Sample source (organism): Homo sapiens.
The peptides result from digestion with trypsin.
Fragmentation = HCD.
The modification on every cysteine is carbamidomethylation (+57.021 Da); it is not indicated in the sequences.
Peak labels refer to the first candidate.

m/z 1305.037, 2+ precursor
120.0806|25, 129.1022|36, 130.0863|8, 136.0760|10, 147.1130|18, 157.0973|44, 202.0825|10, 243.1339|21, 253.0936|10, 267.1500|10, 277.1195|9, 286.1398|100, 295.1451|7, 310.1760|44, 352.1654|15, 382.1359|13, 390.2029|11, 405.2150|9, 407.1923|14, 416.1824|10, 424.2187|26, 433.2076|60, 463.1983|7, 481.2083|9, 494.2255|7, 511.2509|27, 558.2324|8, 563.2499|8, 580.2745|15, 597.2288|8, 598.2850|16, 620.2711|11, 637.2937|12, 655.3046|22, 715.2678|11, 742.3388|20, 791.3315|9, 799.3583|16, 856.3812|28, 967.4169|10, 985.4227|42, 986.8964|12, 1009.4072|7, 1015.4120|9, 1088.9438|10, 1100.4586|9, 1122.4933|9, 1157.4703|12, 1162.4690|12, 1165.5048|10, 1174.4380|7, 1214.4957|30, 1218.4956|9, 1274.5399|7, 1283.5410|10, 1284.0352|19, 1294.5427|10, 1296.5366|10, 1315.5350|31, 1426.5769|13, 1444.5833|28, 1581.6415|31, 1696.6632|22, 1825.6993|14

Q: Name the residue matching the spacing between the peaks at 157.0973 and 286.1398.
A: Delta = 129.0425; match: glutamate (E) (residue mass 129.0426).

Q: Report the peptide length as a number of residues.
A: Residues: 24.

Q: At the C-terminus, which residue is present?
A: Lysine, symbol K.

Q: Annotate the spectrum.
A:
y1 +K	147.1130
y2 +Y	310.1760
y3 +N	424.2187
y4 +S	511.2509
y5 +S	598.2850
y6 +G	655.3046
y7 +S	742.3388
y8 +G	799.3583
y9 +G	856.3812
y10 +E	985.4227
y11 +D	1100.4586
y12 +G	1157.4703
y13 +G	1214.4957
y14 +T	1315.5350
y15 +E	1444.5833
y16 +H	1581.6415
y16++	791.3315
y17 +D	1696.6632
y18 +E	1825.6993
y19++ +F	986.8964
y20++ +G	1015.4120
y21++ +F	1088.9438
y22++ +F	1162.4690
b1 +[Carbamyl]-L	157.0973
b2 +E	286.1398
b3 +F	433.2076
b4 +F	580.2745
b5 +G	637.2937
b9	1165.5048
b10 +E	1294.5427
y1-NH3	130.0863
y3-NH3	407.1923
y4-NH3	494.2255
y10-H2O	967.4169
y15-H2O	1426.5769
y23-NH3++	1218.4956
a1	129.1022
a3	405.2150
parent-NH3++	1296.5366
int(SN)	202.0825
int(DH)	253.0936
int(FF-CO)	267.1500
int(EF)	277.1195
int(FF)	295.1451
int(FFG)	352.1654
int(EDH)	382.1359
int(EFFG)	481.2083
Imm-F	120.0806
Imm-Y	136.0760

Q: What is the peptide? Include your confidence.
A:
1. [Carbamyl]-LEFFGFEDHETGGDEGGSGSSNYK (99%)

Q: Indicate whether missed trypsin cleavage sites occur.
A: No.

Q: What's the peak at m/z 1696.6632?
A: m/z 1696.6632: y17, the last 17 residues (DHETGGDEGGSGSSNYK), charge 1+.

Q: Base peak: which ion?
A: Ion b2 is the peak at m/z 286.1398: the first 2 residues (LE), charge 1+.

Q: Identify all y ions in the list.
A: y1, y2, y3, y4, y5, y6, y7, y8, y9, y10, y11, y12, y13, y14, y15, y16, y17, y18, y19, y20, y21 and y22.